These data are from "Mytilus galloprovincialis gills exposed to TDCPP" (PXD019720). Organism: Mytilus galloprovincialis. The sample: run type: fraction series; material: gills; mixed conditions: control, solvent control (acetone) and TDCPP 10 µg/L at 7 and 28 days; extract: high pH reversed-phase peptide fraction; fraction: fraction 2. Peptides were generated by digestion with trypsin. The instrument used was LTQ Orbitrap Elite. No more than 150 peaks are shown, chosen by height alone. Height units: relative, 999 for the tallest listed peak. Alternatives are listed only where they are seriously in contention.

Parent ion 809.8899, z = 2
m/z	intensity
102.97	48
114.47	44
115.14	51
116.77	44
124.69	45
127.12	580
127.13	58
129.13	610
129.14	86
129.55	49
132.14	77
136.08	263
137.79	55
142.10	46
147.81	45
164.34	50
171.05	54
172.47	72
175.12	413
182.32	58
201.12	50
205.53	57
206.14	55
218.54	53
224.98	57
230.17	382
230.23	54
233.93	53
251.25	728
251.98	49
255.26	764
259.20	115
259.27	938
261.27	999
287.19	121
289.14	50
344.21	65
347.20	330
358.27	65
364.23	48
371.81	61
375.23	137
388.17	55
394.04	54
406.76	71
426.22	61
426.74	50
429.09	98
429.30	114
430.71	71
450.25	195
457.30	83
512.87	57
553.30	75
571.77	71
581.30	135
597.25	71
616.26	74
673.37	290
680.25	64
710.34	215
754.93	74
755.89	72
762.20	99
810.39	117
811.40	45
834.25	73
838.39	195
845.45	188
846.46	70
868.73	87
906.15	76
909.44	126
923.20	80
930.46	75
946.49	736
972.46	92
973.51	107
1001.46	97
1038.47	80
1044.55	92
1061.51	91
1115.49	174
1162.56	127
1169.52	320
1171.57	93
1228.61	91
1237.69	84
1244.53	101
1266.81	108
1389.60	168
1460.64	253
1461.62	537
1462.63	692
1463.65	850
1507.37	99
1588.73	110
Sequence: [TMT6plex]-GYMEQYNETVR (0.99)
Mods: a TMT 6/10/11-plex tag on the N-terminus
Elemental formula: C67[13C]4H108N17[15N]O23S
Monoisotopic mass: 1617.7660 Da
Intensity explained: 28%
Backbone bonds with an ion: 9 of 10
Species: Mytilus galloprovincialis
Matched peaks:
reporter 127.12
reporter 127.13
reporter 129.13
reporter 129.14
immonium Y 136.08
y1 175.12
intact tag 230.17
a1 259.20
b1 287.19
y3 375.23
b2 450.25
a3 553.30
b3 581.30
b4 710.34
a5 810.39
a5 isotope 811.40
b5 838.39
y7 909.44
b6 1001.46
y8 1038.47
b7 1115.49
y9 1169.52
b8 1244.53